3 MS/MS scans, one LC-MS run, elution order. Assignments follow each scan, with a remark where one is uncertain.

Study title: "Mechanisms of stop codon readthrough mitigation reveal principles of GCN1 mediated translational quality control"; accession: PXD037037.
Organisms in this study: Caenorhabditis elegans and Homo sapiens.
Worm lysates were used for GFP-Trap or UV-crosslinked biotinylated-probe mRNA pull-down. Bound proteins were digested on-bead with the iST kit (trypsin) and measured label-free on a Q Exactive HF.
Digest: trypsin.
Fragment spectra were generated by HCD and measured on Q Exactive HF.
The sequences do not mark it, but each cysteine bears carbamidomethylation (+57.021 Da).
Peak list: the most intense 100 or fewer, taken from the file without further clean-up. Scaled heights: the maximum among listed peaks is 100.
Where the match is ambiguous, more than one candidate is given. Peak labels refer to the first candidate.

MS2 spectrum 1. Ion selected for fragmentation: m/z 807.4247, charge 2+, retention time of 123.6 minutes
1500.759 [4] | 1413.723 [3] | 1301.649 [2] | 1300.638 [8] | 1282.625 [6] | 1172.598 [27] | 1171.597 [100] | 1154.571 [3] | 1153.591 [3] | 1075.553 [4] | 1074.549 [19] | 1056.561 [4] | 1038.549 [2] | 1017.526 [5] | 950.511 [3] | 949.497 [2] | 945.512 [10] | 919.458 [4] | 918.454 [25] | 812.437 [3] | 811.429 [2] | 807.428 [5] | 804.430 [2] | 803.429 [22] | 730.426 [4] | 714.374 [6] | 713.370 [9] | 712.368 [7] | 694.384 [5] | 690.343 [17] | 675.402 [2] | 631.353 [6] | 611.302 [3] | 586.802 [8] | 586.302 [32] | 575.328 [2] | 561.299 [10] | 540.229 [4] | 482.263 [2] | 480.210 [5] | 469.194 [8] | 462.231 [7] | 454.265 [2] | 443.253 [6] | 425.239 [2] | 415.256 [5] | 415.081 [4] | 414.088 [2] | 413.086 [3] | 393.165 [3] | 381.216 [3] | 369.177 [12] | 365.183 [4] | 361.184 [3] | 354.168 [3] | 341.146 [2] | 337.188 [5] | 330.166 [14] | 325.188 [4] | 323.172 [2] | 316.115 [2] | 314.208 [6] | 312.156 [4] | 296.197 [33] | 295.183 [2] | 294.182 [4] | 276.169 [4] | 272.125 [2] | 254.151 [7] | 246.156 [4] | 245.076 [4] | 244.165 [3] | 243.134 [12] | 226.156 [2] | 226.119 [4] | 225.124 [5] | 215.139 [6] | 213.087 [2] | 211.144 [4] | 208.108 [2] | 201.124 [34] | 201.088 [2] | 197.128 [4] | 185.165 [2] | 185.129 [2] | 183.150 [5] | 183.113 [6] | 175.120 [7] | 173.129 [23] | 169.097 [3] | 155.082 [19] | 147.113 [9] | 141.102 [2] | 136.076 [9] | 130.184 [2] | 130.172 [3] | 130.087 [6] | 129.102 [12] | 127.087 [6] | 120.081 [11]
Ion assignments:
361.18 → y(3) +RAD
462.23 → y(4) +T
561.30 → y(5) +V
690.34 → y(6) +E
803.43 → y(7) +I
918.45 → y(8) +D
1017.53 → y(9) +V
1074.55 → y(10) +G
1171.60 → y(11) +P
586.30 → y(11)^2
1300.64 → y(12) +E
1413.72 → y(13) +I
1500.76 → y(14) +S
201.12 → b(2) +IS
314.21 → b(3) +I
443.25 → b(4) +E
811.43 → b(8)
1153.59 → y(11)-H2O
1154.57 → y(11)-NH3
1282.63 → y(12)-H2O
183.11 → b(2)-H2O
296.20 → b(3)-H2O
425.24 → b(4)-H2O
173.13 → a(2)
415.26 → a(4)
807.43 → precursor^2
127.09 → internal PG-CO
155.08 → internal PG
215.14 → internal IE-CO
225.12 → internal IE-H2O
243.13 → internal IE
254.15 → internal PGV
272.13 → internal GVD
312.16 → internal SIE-H2O
330.17 → internal SIE
369.18 → internal PGVD
482.26 → internal PGVDI
611.30 → internal PGVDIE
586.80 → y(11)^2 13C
804.43 → y(7) 13C
919.46 → y(8) 13C
1075.55 → y(10) 13C
1172.60 → y(11) 13C
1301.65 → y(12) 13C
Candidate: ISIEPGVDIEVTRAD
Confidence: 99%
Precursor error: +2.5 ppm
Organism: Caenorhabditis elegans
Specificity: one end was not made by the enzyme
Stretches of unproven order: R13-D15

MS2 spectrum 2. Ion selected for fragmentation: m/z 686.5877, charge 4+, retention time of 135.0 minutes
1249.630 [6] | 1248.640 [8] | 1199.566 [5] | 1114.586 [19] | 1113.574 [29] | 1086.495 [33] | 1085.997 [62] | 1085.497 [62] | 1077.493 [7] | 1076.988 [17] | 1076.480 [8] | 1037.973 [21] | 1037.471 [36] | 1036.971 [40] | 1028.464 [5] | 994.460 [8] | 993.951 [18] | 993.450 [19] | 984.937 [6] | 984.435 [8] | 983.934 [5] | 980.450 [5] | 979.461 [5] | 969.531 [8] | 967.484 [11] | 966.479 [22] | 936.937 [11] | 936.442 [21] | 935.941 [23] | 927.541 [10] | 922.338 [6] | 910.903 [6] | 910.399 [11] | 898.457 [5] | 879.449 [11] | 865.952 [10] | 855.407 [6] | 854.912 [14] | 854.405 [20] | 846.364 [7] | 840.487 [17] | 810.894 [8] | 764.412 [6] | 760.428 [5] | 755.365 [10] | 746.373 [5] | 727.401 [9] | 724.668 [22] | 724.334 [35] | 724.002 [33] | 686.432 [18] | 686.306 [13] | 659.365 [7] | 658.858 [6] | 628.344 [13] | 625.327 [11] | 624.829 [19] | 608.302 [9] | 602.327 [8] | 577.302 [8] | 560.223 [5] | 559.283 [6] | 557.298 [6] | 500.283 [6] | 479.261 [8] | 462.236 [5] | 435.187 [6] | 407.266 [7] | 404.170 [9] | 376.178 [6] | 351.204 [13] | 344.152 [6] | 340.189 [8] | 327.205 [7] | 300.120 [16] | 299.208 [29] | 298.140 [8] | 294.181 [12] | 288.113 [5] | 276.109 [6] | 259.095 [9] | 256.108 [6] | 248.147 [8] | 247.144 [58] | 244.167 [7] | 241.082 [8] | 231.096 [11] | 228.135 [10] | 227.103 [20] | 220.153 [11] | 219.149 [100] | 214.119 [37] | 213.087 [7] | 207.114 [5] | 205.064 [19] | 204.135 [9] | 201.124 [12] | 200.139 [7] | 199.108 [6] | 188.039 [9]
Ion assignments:
204.14 → y(2) +GK
351.20 → y(3) +F
479.26 → y(4) +Q
608.30 → y(5) +E
755.37 → y(6) +F
979.46 → y(8) +SH
1248.64 → y(10) +LR
624.83 → y(10)^2
746.37 → y(12)^2 +QD
810.89 → y(13)^2 +E
854.41 → y(14)^2 +S
935.94 → y(15)^2 +Y
993.45 → y(16)^2 +D
1036.97 → y(17)^2 +S
1085.50 → y(18)^2 +P
724.00 → y(18)^3
247.14 → b(2) +VF
462.24 → y(4)-NH3
559.28 → y(9)-H2O^2
984.44 → y(16)-H2O^2
1076.48 → y(18)-H2O^2
1076.99 → y(18)-NH3^2
219.15 → a(2)
214.12 → internal VGG
228.14 → internal GGL
300.12 → internal PSD
327.21 → internal VGGL
220.15 → a(2) 13C
248.15 → b(2) 13C
625.33 → y(10)^2 13C
724.33 → y(18)^3 13C
724.67 → y(18)^3 13C2
854.91 → y(14)^2 13C
855.41 → y(14)^2 13C2
936.44 → y(15)^2 13C
936.94 → y(15)^2 13C2
984.94 → y(16)-H2O^2 13C
993.95 → y(16)^2 13C
994.46 → y(16)^2 13C2
1037.47 → y(17)^2 13C
1037.97 → y(17)^2 13C2
1077.49 → y(18)-NH3^2 13C
1086.00 → y(18)^2 13C
1086.50 → y(18)^2 13C2
Candidate: VFVGGLPSDYSEQDLRSHFEQFGK with an M+1 precursor
Confidence: 99%
Organism: Caenorhabditis elegans
Stretches of unproven order: V1-F2, V3-L6, Q13-D14, L15-R16, S17-H18, G23-K24

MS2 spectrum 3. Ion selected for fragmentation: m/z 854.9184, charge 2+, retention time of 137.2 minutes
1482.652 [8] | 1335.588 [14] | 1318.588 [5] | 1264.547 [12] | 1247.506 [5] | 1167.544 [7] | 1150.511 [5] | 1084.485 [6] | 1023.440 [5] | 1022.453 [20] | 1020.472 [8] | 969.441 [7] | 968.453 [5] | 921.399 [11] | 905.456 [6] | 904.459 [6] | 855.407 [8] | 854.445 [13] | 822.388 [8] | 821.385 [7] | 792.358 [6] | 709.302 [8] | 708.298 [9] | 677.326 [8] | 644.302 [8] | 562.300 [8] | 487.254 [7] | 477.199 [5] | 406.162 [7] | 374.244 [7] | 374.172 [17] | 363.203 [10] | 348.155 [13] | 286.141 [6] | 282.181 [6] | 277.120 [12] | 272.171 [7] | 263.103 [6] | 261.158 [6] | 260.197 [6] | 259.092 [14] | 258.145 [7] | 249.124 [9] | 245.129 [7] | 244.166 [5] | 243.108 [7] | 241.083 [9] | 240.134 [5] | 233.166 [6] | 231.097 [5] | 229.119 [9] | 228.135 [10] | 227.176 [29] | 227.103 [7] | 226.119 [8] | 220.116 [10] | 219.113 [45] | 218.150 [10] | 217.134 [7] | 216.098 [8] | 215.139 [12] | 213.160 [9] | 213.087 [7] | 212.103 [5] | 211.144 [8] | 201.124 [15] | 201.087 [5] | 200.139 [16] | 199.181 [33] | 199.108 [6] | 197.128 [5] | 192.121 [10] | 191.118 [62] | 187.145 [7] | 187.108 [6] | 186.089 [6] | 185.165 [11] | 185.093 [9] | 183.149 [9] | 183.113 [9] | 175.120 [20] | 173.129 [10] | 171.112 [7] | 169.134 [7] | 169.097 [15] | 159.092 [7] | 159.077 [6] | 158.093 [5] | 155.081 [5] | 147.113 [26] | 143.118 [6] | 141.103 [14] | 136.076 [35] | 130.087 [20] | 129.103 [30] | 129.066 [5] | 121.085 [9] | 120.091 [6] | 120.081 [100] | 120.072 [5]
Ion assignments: no assignments
Candidate: none found